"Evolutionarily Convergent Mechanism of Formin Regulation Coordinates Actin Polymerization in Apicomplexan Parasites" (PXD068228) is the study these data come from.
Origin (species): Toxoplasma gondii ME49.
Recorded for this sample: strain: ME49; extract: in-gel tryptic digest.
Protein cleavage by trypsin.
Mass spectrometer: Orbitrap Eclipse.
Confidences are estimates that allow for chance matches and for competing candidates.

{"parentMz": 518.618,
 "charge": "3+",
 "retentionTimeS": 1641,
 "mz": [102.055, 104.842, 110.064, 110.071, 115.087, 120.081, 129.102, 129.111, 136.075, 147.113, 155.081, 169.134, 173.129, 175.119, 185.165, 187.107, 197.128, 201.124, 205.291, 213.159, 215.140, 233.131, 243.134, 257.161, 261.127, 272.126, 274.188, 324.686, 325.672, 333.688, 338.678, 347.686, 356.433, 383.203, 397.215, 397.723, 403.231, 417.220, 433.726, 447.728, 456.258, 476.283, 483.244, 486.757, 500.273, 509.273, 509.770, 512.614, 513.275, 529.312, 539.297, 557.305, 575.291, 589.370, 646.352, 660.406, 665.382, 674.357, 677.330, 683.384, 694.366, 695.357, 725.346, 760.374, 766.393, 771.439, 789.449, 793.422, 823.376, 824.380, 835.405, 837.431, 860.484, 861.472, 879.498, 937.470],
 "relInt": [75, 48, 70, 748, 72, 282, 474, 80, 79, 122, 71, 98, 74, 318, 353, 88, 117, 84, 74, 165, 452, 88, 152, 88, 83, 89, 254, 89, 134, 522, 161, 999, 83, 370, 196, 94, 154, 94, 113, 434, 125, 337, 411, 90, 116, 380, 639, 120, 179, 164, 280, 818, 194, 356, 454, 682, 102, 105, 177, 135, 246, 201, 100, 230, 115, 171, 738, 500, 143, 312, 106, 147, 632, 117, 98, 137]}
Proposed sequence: RVEATHAEALTSLR
Chance of being right: 0.99
Explained intensity: 52%
Bond coverage: 8 of 13
Precursor neutral mass: 1552.832 Da
Peak labels: {"347.686": "b6(2+)", "557.305": "b5", "110.071": "immonium H", "789.449": "y7", "660.406": "y6", "860.484": "y8", "215.140": "internal LT", "447.728": "b8(2+)", "483.244": "b9(2+)", "383.203": "b7(2+)", "589.370": "y5", "476.283": "y4", "175.119": "y1", "120.081": "b2-17(2+)", "539.297": "b5-18", "694.366": "b6", "771.439": "y7-18", "529.312": "a5", "338.678": "b6-18(2+)", "456.258": "b4", "512.614": "p-18(3+)", "197.128": "internal LT-18", "272.126": "internal AEA", "201.124": "internal SL", "129.111": "a1", "102.055": "immonium E", "173.129": "internal SL-28"}
Probable second peptide in the scan: GSIRPATPVVSAGQGR, charge 3, m/z 518.29; its peaks: y4 417.220, y6 575.291, y7 674.357, b7 683.384